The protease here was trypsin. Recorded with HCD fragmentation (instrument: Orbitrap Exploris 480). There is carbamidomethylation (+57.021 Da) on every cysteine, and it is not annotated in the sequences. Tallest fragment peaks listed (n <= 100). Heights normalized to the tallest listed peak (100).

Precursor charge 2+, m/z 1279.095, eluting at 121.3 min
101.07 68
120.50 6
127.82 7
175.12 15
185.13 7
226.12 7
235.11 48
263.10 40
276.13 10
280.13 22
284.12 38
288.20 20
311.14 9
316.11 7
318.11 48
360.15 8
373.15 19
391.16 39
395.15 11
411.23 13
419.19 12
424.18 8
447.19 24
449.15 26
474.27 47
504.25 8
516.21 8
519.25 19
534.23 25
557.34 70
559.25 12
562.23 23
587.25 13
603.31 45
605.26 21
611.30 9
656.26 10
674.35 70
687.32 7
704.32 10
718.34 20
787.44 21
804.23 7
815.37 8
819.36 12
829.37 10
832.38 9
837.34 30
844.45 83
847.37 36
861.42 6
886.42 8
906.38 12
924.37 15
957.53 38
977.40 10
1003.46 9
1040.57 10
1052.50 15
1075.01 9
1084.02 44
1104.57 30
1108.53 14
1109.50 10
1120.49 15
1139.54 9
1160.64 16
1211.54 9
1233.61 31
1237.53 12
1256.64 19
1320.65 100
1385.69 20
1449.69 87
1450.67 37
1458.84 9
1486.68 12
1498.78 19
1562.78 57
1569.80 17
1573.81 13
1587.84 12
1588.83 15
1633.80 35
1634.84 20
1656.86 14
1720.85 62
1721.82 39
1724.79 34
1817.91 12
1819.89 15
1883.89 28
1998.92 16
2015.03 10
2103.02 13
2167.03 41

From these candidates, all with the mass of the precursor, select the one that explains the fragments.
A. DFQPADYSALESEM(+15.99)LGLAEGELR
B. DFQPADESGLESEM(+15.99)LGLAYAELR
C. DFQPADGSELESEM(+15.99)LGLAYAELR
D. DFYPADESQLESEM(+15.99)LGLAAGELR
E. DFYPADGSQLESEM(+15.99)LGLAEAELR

Choice A, DFQPADYSALESEM(+15.99)LGLAEGELR. Ion types: b and y; matched: 25 for A, 9 for B, 9 for C, 4 for D and 3 for E.

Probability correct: 0.99
Fragment assignments: 175.12: y1, 288.20: y2, 474.27: y4, 603.31: y5, 674.35: y6, 787.44: y7, 844.45: y8, 957.53: y9, 1104.57: y10, 1233.61: y11, 1320.65: y12, 1449.69: y13, 1562.78: y14, 1633.80: y15, 1720.85: y16, 1883.89: y17, 1998.92: y18, 2167.03: y20, 1084.02: y20++, 263.10: b2, 391.16: b3, 559.25: b5, 837.34: b7, 924.37: b8, 1237.53: b11, 1040.57: y10-CH4SO, 1385.69: y13-CH4SO, 1498.78: y14-CH4SO, 2103.02: y20-CH4SO, 1075.01: y20-H2O++, 1139.54: y21-NH3++, 373.15: b3-H2O, 656.26: b6-H2O, 977.40: b9-H2O, 235.11: a2, 185.13: int. AL, 226.12: int. QP, 276.13: int. FQ, 284.12: int. PAD, 316.11: int. EGE, 447.19: int. PADY, 101.07: immonium Q
Probable co-eluting peptide: AMDMIQGQQTSGATSIAQWAAVEALNGTQGFIPANKK (3+, m/z 1278.63): 318.11: b3, 449.15: b4, 557.34: y5, 1160.64: y11, 1587.84: y15